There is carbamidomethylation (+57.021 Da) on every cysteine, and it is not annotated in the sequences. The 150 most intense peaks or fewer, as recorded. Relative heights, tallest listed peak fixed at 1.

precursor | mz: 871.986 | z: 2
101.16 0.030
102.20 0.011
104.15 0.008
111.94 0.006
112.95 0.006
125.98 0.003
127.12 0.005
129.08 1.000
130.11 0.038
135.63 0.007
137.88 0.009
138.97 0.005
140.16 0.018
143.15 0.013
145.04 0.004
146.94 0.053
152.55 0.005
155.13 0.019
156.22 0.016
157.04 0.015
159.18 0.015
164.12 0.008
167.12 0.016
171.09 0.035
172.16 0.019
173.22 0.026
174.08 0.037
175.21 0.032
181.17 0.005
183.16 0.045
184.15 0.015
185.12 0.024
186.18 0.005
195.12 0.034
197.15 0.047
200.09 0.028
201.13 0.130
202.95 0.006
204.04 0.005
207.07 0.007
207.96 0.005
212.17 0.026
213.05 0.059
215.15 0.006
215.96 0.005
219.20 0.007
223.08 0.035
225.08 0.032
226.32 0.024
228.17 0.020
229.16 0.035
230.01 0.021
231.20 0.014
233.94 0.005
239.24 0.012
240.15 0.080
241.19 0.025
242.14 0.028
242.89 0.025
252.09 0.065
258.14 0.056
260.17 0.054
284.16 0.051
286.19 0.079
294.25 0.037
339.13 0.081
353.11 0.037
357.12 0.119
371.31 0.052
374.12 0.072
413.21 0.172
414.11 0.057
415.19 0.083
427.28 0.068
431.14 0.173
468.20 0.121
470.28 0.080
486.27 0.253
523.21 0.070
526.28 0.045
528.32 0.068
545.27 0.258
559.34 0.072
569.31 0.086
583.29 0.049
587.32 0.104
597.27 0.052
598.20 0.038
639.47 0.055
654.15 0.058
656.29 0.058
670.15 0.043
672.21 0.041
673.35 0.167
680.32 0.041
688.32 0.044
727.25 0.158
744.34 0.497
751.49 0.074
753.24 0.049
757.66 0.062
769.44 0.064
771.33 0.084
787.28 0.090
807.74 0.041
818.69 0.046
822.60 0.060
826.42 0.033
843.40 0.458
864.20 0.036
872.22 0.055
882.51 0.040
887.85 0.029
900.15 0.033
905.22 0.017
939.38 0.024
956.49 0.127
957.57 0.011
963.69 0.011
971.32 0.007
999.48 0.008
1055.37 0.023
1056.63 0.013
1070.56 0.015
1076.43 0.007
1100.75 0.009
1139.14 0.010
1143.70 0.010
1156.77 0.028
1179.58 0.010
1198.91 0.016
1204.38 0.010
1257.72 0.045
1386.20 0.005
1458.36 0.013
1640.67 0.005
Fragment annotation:
146.94: y_1+
260.17: y_2+
374.12: y_3+
431.14: y_4+
545.27: y_5+
673.35: y_6+
744.34: y_7+
843.40: y_8+
956.49: y_9+
1257.72: y_12+
229.16: b_2+
357.12: b_3+
486.27: b_4+
587.32: b_5+
688.32: b_6+
787.28: b_7+
129.08: y_1-H2O+
242.14: y_2-H2O+
413.21: y_4-H2O+
656.29: y_6-NH3+
727.25: y_7-NH3+
826.42: y_8-NH3+
939.38: y_9-NH3+
339.13: b_3-H2O+
468.20: b_4-H2O+
569.31: b_5-H2O+
769.44: b_7-H2O+
882.51: b_8-H2O+
201.13: a_2+
559.34: a_5+
957.57: y_9+ iso1
ID: DLKETTVLVAQNGNIK
Assignment confidence: 0.50
Alternatives: DIKETTVLVAQNGNIK (confidence 0.50)
These differ only by I and L, which have the same mass.
Precursor neutral mass: 1741.957 Da

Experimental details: Proteins were digested with trypsin. Note that the instrument was Orbitrap Fusion Lumos. Low-resolution MS/MS; allow 0.5 m/z on fragment masses.